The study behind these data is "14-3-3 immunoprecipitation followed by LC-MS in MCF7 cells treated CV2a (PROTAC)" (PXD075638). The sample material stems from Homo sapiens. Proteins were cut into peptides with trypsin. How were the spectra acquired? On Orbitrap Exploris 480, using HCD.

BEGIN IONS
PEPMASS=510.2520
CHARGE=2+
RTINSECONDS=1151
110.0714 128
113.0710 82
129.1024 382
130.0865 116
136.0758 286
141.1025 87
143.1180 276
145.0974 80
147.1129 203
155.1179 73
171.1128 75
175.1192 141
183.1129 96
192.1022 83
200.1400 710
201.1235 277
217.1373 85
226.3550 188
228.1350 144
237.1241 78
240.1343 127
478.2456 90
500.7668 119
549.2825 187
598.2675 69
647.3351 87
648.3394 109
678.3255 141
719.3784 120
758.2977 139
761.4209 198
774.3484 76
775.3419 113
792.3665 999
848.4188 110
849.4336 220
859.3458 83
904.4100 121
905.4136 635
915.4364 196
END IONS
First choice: NINEAMATR (confidence 0.99)
PTMs: none; Formula: C40H70N14O15S; Theoretical neutral mass: 1018.4866 Da; Intensity explained: 34%; Backbone bonds with an ion: 5 of 8; Protein: Signal-induced proliferation-associated 1-like protein 2 (SIPA1L2, Q9P2F8); Observed mass: 1018.489 Da; Residues whose order the peaks leave open: N1-I2, M6-T8
Annotated peaks: 175.12 (y1), 478.25 (y4), 549.28 (y5), 678.33 (y6), 792.37 (y7), 228.14 (b2), 775.34 (y7-NH3), 200.14 (a2)